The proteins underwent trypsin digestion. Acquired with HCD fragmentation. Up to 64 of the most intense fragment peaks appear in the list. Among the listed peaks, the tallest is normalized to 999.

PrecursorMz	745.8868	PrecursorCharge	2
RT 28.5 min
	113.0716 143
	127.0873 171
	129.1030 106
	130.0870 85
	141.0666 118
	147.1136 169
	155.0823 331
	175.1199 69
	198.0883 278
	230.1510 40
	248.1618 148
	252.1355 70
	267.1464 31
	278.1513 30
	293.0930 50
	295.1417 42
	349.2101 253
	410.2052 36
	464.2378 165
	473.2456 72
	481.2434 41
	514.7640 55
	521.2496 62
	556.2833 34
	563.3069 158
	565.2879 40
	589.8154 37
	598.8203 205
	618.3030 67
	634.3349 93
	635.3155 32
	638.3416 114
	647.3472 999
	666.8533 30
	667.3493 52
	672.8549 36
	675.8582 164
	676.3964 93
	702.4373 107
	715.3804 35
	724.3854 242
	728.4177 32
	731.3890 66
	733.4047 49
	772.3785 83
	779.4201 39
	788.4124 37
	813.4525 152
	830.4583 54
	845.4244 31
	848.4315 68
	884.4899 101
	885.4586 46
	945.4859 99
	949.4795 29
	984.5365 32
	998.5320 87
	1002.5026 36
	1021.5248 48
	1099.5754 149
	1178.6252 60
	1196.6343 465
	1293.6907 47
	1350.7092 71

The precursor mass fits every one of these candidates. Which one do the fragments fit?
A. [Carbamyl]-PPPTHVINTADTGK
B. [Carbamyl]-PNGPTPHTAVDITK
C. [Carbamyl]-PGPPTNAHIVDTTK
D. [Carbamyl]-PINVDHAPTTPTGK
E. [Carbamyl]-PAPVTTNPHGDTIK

(C)
The counts of b and y ions that match are 4 for A, 6 for B, 19 for C, 4 for D and 4 for E.

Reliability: firm
Assignments: {"147.11": "y1 +K", "248.16": "y2 +T", "349.21": "y3 +T", "464.24": "y4 +D", "563.31": "y5 +V", "676.40": "y6 +I", "813.45": "y7 +H", "884.49": "y8 +A", "998.53": "y9 +N", "1099.58": "y10 +T", "1196.63": "y11 +P", "598.82": "y11 2+", "1293.69": "y12 +P", "647.35": "y12 2+", "1350.71": "y13 +G", "675.86": "y13 2+", "141.07": "b1 +[Carbamyl]-P", "198.09": "b2 +G", "295.14": "b3 +P", "129.10": "y1-H2O", "130.09": "y1-NH3", "230.15": "y2-H2O", "1178.63": "y11-H2O", "589.82": "y11-H2O 2+", "638.34": "y12-H2O 2+", "666.85": "y13-H2O 2+", "667.35": "y13-NH3 2+", "113.07": "a1", "267.15": "a3", "127.09": "internal GP-CO", "155.08": "internal GP", "252.14": "internal GPP", "410.21": "internal PPTN", "481.24": "internal PPTNA", "521.25": "internal PTNAH", "618.30": "internal PPTNAH", "634.33": "internal PTNAHI"}